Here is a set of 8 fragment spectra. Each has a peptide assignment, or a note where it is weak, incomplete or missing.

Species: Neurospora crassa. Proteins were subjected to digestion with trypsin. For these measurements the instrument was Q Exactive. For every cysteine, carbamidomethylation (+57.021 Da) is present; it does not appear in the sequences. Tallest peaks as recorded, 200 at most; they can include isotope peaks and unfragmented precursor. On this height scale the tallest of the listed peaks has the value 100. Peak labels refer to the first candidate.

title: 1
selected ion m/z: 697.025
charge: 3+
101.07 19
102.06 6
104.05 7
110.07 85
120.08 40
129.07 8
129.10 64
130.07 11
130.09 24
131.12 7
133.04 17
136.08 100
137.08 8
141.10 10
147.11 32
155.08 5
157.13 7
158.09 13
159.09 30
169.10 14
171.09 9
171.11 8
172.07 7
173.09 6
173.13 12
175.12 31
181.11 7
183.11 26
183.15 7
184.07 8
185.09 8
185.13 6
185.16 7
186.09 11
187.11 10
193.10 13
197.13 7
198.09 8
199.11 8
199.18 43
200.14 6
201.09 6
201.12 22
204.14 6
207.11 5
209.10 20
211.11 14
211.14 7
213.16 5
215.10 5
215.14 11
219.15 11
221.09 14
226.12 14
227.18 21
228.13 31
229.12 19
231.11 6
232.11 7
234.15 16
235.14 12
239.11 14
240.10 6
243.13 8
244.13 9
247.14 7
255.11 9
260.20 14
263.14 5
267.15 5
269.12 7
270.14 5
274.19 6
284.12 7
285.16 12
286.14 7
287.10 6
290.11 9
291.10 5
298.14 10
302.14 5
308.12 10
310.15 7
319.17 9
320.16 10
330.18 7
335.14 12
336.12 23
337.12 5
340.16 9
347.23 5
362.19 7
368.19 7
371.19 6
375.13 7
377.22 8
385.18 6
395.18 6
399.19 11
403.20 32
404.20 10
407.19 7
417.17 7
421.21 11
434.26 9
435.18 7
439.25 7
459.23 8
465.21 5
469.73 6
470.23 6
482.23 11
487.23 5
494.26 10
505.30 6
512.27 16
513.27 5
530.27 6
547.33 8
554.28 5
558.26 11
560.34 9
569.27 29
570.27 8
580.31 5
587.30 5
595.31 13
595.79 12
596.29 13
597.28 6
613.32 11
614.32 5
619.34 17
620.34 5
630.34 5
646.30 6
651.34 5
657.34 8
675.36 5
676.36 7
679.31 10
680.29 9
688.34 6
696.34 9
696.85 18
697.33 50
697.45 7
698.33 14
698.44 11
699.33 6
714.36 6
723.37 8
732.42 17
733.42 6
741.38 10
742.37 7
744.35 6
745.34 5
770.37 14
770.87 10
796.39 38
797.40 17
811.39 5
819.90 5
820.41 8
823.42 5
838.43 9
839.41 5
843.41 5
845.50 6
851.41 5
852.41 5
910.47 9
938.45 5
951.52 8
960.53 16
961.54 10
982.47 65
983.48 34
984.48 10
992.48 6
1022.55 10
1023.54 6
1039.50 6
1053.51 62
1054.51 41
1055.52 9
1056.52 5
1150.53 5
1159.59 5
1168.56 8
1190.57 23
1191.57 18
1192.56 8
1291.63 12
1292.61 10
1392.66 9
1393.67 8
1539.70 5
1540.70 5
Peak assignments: 147.11 -> y1 +K; 234.15 -> y2 +S; 347.23 -> y3 +I; 434.26 -> y4 +S; 505.30 -> y5 +A; 619.34 -> y6 +N; 732.42 -> y7 +I; 845.50 -> y8 +I; 960.53 -> y9 +D; 199.11 -> b2 +TP; 270.14 -> b3 +A; 399.19 -> b4 +E; 512.27 -> b5 +L; 613.32 -> b6 +T; 741.38 -> b7 +Q; 129.10 -> y1-H2O; 130.09 -> y1-NH3; 494.26 -> b5-H2O; 595.31 -> b6-H2O; 723.37 -> b7-H2O; 171.11 -> a2; 371.19 -> a4; 101.07 -> immonium Q; 102.06 -> immonium E; 133.04 -> immonium C(cam); 614.32 -> b6 13C; 620.34 -> y6 13C; 742.37 -> b7 13C; 961.54 -> y9 13C
Best hit: TPAELTQQCVDIINASISK picked at isotope +1 (confidence 80%); or TPAELTQQ[+0.9840]CVDIINASISK (confidence 10%)
Deamidation and a 13C precursor both add about 1 Da.
From protein: Methionine synthase (NCU10020, Q7S0I6)
Protein's organism: Neurospora crassa

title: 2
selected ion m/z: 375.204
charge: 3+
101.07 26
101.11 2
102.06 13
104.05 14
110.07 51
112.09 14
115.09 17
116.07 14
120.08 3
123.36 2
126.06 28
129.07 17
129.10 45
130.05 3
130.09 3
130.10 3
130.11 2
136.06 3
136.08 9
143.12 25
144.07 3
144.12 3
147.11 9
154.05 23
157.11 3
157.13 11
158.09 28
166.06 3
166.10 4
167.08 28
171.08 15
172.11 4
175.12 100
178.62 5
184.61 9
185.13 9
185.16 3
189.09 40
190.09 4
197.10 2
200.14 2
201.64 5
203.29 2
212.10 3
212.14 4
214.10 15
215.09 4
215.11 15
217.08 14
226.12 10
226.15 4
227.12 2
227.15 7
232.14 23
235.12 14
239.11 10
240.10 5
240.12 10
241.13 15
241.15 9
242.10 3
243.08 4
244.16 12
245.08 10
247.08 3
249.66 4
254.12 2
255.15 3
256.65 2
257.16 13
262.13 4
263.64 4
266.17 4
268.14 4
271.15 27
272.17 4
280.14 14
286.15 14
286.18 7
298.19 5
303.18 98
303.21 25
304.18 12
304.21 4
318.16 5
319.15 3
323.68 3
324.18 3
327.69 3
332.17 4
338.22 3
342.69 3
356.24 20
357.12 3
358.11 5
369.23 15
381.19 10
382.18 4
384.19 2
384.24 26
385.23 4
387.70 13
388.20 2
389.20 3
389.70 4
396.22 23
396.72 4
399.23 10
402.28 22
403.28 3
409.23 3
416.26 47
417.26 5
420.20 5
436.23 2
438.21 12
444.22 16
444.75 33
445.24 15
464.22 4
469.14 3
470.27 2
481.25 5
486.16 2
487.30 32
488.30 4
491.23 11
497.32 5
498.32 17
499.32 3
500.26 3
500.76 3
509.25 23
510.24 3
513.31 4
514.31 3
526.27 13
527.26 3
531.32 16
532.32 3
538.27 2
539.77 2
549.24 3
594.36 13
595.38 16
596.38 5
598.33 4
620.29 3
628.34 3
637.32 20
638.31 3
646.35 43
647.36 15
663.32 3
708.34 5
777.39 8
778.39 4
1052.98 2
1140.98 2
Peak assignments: 175.12 -> y1 +R; 232.14 -> y2 +G; 303.18 -> y3 +A; 416.26 -> y4 +I; 487.30 -> y5 +A; 280.14 -> b3 +AAH; 381.19 -> b4 +T; 438.21 -> b5 +G; 509.25 -> b6 +A; 319.15 -> b7++ +Q; 708.34 -> b8 +A; 157.11 -> y1-H2O; 158.09 -> y1-NH3; 215.11 -> y2-NH3; 286.15 -> y3-NH3; 399.23 -> y4-NH3; 470.27 -> y5-NH3; 598.33 -> y6-NH3; 262.13 -> b3-H2O; 420.20 -> b5-H2O; 491.23 -> b6-H2O; 620.29 -> b7-NH3; 115.09 -> a2; 481.25 -> a6; 101.07 -> immonium Q; 110.07 -> immonium H; 112.09 -> immonium R-NH3; 304.18 -> y3 13C; 417.26 -> y4 13C; 488.30 -> y5 13C
Best hit: AAHTGAQAIAGR (confidence 99%)
Explained intensity: 35%
Bonds covered: 9 of 11
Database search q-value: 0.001
From protein: Small ribosomal subunit protein uS11 (rps-0, Q01291)
Protein's organism: Neurospora crassa

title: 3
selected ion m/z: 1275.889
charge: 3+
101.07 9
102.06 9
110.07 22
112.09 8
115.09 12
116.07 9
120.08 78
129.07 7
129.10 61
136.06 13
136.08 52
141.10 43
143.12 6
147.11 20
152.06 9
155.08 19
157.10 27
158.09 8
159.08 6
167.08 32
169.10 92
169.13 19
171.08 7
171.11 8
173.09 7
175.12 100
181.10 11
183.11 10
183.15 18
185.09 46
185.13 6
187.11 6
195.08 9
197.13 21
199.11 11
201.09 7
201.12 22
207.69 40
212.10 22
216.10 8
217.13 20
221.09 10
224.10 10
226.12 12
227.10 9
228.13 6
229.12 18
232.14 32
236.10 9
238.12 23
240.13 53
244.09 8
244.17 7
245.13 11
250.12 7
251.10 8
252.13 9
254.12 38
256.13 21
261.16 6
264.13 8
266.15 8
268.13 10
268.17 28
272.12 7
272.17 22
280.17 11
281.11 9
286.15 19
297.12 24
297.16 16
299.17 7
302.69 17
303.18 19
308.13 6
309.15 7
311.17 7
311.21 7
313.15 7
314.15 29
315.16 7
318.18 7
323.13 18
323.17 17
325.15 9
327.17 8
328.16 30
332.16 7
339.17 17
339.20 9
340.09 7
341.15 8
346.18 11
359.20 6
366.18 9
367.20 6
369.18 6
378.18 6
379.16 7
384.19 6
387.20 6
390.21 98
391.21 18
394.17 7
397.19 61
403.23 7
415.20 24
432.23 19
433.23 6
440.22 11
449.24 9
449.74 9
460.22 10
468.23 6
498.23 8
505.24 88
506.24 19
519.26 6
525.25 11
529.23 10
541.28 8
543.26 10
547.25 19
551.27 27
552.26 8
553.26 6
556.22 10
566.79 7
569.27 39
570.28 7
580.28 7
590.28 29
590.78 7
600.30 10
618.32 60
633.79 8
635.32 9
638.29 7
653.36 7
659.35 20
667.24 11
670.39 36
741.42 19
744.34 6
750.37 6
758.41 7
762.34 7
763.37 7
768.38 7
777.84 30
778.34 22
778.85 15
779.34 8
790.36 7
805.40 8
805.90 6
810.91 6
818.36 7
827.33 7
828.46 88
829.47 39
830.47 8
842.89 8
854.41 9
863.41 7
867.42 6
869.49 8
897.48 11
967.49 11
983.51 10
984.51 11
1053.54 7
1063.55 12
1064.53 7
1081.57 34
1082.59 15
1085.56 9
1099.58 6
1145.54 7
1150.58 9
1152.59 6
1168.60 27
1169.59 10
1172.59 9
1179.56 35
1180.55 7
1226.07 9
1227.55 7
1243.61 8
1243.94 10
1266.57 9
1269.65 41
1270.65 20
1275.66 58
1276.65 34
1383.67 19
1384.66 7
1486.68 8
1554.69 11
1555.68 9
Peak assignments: 175.12 -> y1 +R; 232.14 -> y2 +G; 303.18 -> y3 +A; 390.21 -> y4 +S; 505.24 -> y5 +D; 618.32 -> y6 +L; 828.46 -> y8 +PL; 498.23 -> y9++ +S[+79.9663]; 1179.56 -> y11 +PS; 590.28 -> y11++; 1266.57 -> y12 +S; 633.79 -> y12++; 1486.68 -> y14 +GY; 863.41 -> y17++ +PAA; 173.09 -> b2 +AT; 340.09 -> b3 +S[+79.9663]; 158.09 -> y1-NH3; 286.15 -> y3-NH3; 897.48 -> y9-H3PO4; 449.24 -> y9-H3PO4++; 984.51 -> y10-H3PO4; 1081.57 -> y11-H3PO4; 541.28 -> y11-H3PO4++; 1168.60 -> y12-H3PO4; 854.41 -> y17-H2O++; 155.08 -> b2-H2O; 339.17 -> b4-H3PO4; 667.24 -> b6-H2O; 216.10 -> internal SAG; 238.12 -> internal SPA-H2O; 240.13 -> internal PAA; 254.12 -> internal SPS-H2O; 256.13 -> internal SPA; 272.12 -> internal SPS; 297.16 -> internal PAAG; 308.13 -> internal SYG; 314.15 -> internal SPF-H2O; 327.17 -> internal SPAA; 328.16 -> internal PFT-H2O; 332.16 -> internal SPF; 346.18 -> internal PFT; 369.18 -> internal PSSP; 379.16 -> internal AGYS; 440.22 -> internal PSSPA; 460.22 -> internal PAAGY; 547.25 -> internal PAAGYS; 112.09 -> immonium R-NH3; 120.08 -> immonium F; 136.08 -> immonium Y; 315.16 -> internal SPF-H2O 13C; 391.21 -> y4 13C; 449.74 -> y9-H3PO4++ 13C; 506.24 -> y5 13C; 590.78 -> y11++ 13C; 829.47 -> y8 13C; 830.47 -> y8 13C2; 1169.59 -> y12-H3PO4 13C; 1180.55 -> y11 13C
Best hit: ATS[+79.9663]PFTPTSPFSYGGYSPSSPAAGYSPSS[+79.9663]PLLDSAGR picked at isotope +1 (confidence 30%); or ATSPFT[+79.9663]PTSPFSYGGYSPSSPAAGYSPSS[+79.9663]PLLDSAGR picked at isotope +1 (confidence 20%); or ATSPFTPTS[+79.9663]PFSYGGYSPSSPAAGYSPSS[+79.9663]PLLDSAGR picked at isotope +1 (confidence 10%); or AT[+79.9663]SPFTPTSPFSYGGYSPSSPAAGYSPSS[+79.9663]PLLDSAGR picked at isotope +1 (confidence 10%)
The site of the modification is ambiguous.

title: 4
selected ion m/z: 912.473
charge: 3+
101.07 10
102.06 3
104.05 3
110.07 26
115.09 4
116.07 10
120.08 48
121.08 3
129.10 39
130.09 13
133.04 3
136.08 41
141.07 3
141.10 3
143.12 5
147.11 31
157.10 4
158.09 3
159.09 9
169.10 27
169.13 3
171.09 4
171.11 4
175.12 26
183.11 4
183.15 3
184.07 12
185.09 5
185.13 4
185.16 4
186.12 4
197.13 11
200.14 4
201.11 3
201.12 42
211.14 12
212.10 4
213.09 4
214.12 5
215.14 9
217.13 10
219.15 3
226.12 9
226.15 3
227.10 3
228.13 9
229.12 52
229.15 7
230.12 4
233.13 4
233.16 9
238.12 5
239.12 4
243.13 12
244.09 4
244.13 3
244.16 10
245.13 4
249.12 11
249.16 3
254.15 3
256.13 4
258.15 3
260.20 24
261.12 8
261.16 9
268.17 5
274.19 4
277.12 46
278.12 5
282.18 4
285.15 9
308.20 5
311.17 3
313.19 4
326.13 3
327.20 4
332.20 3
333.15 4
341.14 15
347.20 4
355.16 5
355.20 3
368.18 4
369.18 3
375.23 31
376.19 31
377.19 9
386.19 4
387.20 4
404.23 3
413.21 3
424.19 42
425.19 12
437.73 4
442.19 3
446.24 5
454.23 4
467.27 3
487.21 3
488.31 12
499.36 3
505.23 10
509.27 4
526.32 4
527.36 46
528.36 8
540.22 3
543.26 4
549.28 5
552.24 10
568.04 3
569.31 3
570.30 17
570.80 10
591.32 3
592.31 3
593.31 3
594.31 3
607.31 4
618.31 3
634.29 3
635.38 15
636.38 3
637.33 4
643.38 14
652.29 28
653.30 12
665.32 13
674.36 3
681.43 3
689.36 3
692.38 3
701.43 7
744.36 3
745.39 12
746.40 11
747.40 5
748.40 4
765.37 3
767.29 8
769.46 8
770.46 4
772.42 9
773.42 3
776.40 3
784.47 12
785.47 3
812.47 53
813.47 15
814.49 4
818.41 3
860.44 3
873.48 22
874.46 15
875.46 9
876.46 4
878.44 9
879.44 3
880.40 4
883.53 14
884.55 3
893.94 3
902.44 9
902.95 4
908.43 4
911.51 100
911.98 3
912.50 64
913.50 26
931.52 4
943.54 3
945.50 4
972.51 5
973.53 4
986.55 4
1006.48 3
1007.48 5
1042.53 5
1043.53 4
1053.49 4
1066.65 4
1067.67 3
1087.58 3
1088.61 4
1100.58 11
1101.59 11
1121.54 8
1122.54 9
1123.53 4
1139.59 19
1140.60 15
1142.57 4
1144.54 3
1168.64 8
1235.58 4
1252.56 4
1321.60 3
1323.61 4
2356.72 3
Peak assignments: 147.11 -> y1 +K; 375.23 -> y3 +ID; 549.28 -> y5 +SS; 874.46 -> y8 +PID; 437.73 -> y8++; 945.50 -> y9 +A; 1042.53 -> y10 +P; 1139.59 -> y11 +P; 570.30 -> y11++; 171.11 -> b2 +VA; 268.17 -> b3 +P; 931.52 -> b9; 129.10 -> y1-H2O; 130.09 -> y1-NH3; 244.13 -> y2-H2O; 893.94 -> y17-H2O++; 607.31 -> b6-NH3; 143.12 -> a2; 101.07 -> immonium Q; 102.06 -> immonium E; 875.46 -> y8 13C; 876.46 -> y8 13C2; 1043.53 -> y10 13C
Best hit: VAPDQLPPLPPN[+0.9840]ENLPPAPIDSSIDK (confidence 40%); or VAPDQLPPLPPNEN[+0.9840]LPPAPIDSSIDK (confidence 35%); or VAPDQLPPLPPNENLPPAPIDSSIDK picked at isotope +1 (confidence 5%)
Deamidation and a 13C precursor both add about 1 Da.
From protein: Inorganic pyrophosphatase (ipp-1, Q6MVH7)
Protein's organism: Neurospora crassa

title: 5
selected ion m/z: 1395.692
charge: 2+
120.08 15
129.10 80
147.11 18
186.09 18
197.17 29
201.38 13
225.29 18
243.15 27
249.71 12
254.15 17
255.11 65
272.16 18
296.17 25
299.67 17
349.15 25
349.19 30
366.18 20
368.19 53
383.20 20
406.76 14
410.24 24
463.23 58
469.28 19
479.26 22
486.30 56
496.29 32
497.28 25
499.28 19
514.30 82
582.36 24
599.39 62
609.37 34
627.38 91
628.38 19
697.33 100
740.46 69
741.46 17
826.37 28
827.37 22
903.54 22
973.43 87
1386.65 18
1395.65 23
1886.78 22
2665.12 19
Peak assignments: 147.11 -> y1 +K; 349.19 -> y3 +MA; 463.23 -> y4 +N; 697.33 -> y6 +SF; 826.37 -> y7 +E; 973.43 -> y8 +F; 243.15 -> b2 +KN; 514.30 -> b5 +ASI; 627.38 -> b6 +I; 740.46 -> b7 +L; 129.10 -> y1-H2O; 296.17 -> b3-H2O; 383.20 -> b4-H2O; 496.29 -> b5-H2O; 497.28 -> b5-NH3; 609.37 -> b6-H2O; 486.30 -> a5; 599.39 -> a6; 1386.65 -> precursor-NH3++; 186.09 -> internal NA; 254.15 -> internal ASI-H2O; 272.16 -> internal ASI; 349.15 -> internal SFN; 120.08 -> immonium F; 628.38 -> b6 13C; 741.46 -> b7 13C; 827.37 -> y7 13C
Best hit: KNASIILYGDGASNQGQVFESFNMAK picked at isotope +1 (confidence 80%)

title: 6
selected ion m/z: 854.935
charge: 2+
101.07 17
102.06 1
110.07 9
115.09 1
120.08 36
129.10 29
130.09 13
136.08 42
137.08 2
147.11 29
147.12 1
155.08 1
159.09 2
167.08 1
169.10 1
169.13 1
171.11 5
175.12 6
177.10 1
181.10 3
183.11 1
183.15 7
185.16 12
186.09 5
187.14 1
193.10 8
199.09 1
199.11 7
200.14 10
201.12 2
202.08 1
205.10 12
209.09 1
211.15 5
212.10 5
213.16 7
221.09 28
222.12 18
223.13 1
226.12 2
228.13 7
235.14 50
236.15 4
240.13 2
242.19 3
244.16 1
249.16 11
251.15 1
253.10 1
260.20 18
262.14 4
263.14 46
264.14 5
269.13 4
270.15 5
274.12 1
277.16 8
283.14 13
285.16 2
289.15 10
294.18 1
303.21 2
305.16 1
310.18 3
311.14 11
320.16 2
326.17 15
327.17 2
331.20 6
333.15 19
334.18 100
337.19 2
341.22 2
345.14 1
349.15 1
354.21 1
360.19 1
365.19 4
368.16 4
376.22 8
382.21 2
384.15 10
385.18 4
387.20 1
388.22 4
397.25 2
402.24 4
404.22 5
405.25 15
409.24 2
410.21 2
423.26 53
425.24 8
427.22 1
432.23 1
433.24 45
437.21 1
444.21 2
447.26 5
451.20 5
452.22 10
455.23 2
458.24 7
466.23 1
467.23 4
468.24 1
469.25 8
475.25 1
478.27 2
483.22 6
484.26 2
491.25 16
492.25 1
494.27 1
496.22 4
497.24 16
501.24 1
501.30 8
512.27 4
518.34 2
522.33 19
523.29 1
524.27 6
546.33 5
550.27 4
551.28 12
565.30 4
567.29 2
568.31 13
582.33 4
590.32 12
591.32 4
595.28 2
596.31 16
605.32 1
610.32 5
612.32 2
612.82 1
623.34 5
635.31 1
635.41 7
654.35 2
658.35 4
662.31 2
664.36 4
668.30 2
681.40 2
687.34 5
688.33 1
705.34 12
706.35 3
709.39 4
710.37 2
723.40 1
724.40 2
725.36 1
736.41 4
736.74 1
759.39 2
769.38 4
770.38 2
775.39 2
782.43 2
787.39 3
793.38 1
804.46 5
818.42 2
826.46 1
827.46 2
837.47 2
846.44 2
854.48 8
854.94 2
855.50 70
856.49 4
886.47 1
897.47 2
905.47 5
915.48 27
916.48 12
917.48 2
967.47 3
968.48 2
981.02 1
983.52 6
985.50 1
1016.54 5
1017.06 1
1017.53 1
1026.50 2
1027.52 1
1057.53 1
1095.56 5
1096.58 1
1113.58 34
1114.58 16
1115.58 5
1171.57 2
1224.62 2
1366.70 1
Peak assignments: 147.11 -> y1 +K; 262.14 -> y2 +D; 404.22 -> y4 +AA; 491.25 -> y5 +S; 590.32 -> y6 +V; 705.34 -> y7 +D; 818.42 -> y8 +I; 915.48 -> y9 +P; 458.24 -> y9++; 1113.58 -> y11 +PT; 263.14 -> b2 +VY; 410.21 -> b3 +F; 467.23 -> b4 +G; 595.28 -> b5 +Q; 793.38 -> b7 +PT; 129.10 -> y1-H2O; 130.09 -> y1-NH3; 687.34 -> y7-H2O; 897.47 -> y9-H2O; 1095.56 -> y11-H2O; 1224.62 -> y12-NH3; 612.32 -> y12-H2O++; 612.82 -> y12-NH3++; 235.14 -> a2; 382.21 -> a3; 567.29 -> a5; 283.14 -> internal GQP; 326.17 -> internal PID; 345.14 -> internal SAAD; 368.16 -> internal YFG; 409.24 -> internal PTPI; 425.24 -> internal PIDV; 427.22 -> internal TPID; 496.22 -> internal YFGQ; 512.27 -> internal PIDVS; 524.27 -> internal PTPID; 623.34 -> internal PTPIDV; 101.07 -> immonium Q; 120.08 -> immonium F; 136.08 -> immonium Y; 137.08 -> immonium Y 13C; 236.15 -> a2 13C; 264.14 -> b2 13C; 327.17 -> internal PID 13C; 468.24 -> b4 13C; 492.25 -> y5 13C; 591.32 -> y6 13C; 706.35 -> y7 13C; 916.48 -> y9 13C; 917.48 -> y9 13C2; 1096.58 -> y11-H2O 13C; 1114.58 -> y11 13C; 1115.58 -> y11 13C2
Best hit: VYFGQPTPIDVSAADK picked at isotope +1 (confidence 99%)
Explained intensity: 37%
Bonds covered: 12 of 15
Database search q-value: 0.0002
From protein: Calcineurin binding protein (NCU01504, Q1K5K7)
Protein's organism: Neurospora crassa

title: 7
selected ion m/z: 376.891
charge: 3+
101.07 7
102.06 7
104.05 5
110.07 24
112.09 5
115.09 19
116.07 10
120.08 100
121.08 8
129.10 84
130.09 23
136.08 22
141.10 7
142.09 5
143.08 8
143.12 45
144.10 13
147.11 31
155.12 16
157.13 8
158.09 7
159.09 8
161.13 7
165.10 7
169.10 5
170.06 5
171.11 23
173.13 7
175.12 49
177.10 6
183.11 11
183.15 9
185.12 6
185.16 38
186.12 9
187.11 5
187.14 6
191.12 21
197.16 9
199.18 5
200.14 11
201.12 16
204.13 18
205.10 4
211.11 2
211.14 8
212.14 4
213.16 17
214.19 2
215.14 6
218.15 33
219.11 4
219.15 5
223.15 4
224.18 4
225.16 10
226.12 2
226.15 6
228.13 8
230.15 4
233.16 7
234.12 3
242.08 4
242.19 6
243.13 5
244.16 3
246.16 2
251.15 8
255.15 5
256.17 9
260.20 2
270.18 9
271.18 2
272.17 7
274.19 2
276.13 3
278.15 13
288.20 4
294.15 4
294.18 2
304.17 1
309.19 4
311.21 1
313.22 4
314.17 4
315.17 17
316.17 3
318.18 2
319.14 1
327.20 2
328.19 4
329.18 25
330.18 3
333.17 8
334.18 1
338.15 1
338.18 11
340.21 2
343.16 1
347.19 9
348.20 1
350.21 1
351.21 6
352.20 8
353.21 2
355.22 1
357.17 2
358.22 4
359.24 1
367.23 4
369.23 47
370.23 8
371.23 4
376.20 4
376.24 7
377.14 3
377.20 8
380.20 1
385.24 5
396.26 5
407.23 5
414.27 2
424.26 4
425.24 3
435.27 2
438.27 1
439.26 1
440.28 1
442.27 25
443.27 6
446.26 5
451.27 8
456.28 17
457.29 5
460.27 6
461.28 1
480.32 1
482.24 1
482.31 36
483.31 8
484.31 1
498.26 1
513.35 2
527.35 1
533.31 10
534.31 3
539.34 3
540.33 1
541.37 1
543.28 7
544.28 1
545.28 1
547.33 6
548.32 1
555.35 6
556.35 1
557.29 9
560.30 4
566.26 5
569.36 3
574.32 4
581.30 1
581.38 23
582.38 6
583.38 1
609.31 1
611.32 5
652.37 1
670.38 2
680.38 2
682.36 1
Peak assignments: 147.11 -> y1 +K; 204.13 -> y2 +G; 333.17 -> y3 +E; 446.26 -> y4 +I; 560.30 -> y5 +N; 242.19 -> b2 +KL; 385.24 -> b3 +E[+14.0157]; 456.28 -> b4 +A; 569.36 -> b5 +L; 129.10 -> y1-H2O; 130.09 -> y1-NH3; 186.12 -> y2-H2O; 187.11 -> y2-NH3; 315.17 -> y3-H2O; 543.28 -> y5-NH3; 328.19 -> y6-H2O++; 224.18 -> b2-H2O; 225.16 -> b2-NH3; 367.23 -> b3-H2O; 438.27 -> b4-H2O; 439.26 -> b4-NH3; 214.19 -> a2; 541.37 -> a5; 102.06 -> immonium E; 316.17 -> y3-H2O 13C; 334.18 -> y3 13C; 457.29 -> b4 13C; 544.28 -> y5-NH3 13C
Best hit: KLE[+14.0157]ALNIEGK (confidence 35%)

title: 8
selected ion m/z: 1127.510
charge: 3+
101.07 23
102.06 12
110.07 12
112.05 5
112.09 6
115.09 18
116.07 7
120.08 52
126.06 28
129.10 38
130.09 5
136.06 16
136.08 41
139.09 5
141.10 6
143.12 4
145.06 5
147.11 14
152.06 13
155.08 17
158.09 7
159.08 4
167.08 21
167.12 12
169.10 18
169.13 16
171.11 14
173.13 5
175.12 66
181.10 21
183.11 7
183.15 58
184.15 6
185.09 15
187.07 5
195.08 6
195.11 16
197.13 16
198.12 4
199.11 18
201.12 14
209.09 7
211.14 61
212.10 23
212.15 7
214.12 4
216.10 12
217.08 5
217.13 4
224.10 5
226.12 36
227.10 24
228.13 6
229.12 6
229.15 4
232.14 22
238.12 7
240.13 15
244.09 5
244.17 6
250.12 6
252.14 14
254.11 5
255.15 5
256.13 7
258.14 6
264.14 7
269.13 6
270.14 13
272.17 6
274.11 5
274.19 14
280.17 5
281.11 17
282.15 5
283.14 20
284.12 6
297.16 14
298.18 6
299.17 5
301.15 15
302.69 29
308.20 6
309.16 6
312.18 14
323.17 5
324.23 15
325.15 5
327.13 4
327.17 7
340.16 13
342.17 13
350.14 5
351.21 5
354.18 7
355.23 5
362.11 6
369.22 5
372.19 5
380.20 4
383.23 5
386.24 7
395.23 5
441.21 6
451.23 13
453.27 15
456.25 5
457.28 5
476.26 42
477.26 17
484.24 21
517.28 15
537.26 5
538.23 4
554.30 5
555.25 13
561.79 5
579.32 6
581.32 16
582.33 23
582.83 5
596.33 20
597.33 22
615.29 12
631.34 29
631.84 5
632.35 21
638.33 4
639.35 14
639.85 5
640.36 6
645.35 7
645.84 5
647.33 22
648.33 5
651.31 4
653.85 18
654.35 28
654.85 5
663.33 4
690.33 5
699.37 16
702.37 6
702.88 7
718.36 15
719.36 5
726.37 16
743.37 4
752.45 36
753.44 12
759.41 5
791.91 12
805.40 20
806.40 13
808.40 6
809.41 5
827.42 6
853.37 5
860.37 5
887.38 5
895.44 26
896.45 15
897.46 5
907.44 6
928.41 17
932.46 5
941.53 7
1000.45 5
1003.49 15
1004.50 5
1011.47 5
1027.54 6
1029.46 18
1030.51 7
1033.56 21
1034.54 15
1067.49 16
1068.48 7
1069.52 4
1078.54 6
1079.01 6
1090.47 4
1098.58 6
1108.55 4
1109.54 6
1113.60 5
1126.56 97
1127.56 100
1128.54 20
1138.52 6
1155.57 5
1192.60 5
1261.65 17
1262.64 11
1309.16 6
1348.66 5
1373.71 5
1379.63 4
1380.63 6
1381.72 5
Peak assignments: 175.12 -> y1 +R; 312.18 -> y2 +H; 596.33 -> y5 +ANV; 808.40 -> y7 +PD; 895.44 -> y8 +S; 1067.49 -> y10 +GD; 1138.52 -> y11 +A; 145.06 -> b2 +SG; 274.11 -> b3 +E; 484.24 -> b5 +PL; 597.33 -> b6 +I; 726.37 -> b7 +E; 158.09 -> y1-NH3; 579.32 -> b6-H2O; 805.40 -> b8-H2O; 102.06 -> immonium E; 110.07 -> immonium H; 112.09 -> immonium R-NH3; 806.40 -> b8-H2O 13C; 896.45 -> y8 13C; 897.46 -> y8 13C2; 1068.48 -> y10 13C
Best hit: SGEPLIEPPSPEGEILGAM[+15.9949]GPS[+79.9663]AGDSPDANVHR picked at isotope +1 (confidence 65%); or SGEPLIEPPS[+79.9663]PEGEILGAM[+15.9949]GPSAGDSPDANVHR picked at isotope +1 (confidence 25%)
The site of the modification is ambiguous.
From protein: Uncharacterized protein (NCU01846, V5IPE0)
Protein's organism: Neurospora crassa